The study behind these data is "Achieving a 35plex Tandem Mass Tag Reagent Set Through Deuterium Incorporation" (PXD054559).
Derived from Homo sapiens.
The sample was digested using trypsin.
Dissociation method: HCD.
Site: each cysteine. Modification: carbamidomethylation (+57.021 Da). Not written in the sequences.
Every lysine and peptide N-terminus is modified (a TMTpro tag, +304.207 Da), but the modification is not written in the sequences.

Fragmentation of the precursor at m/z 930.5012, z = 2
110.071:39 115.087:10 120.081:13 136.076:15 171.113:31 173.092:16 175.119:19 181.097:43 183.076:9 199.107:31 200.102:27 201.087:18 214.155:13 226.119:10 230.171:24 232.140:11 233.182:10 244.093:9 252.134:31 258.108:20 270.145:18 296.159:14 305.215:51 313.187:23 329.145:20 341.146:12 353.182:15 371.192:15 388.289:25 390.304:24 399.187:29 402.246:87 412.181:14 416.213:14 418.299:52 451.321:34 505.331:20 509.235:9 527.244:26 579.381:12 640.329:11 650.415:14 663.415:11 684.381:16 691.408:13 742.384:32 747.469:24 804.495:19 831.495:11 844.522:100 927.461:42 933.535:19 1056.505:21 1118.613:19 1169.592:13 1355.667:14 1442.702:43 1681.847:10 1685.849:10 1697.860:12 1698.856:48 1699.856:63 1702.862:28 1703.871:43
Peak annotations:
ion	m/z
y1 +R	175.119
y2 +G	232.140
y4 +AV	402.246
y7 +PQD	742.384
y9 +GQ	927.461
y10 +E	1056.505
y11 +L	1169.592
y12 +W	1355.667
y13 +S	1442.702
b1 +I	418.299
b2 +S	505.331
b3 +W	691.408
b4 +L	804.495
b5 +E	933.535
b7 +GQ	1118.613
a1	390.304
a3	663.415
internal PQD	341.146
internal EGQP	412.181
intact tag	305.215
Top candidate: ISWLEGQPQDAVGR (very strong)
Calculated monoisotopic mass: 1858.9862 Da
Mass error: +0.9 ppm
Protein match: DnaJ homolog subfamily C member 17 (DNAJC17, Q9NVM6)
Location: 244-257
Order taken from the database: G6-Q7, P8-D10, A11-V12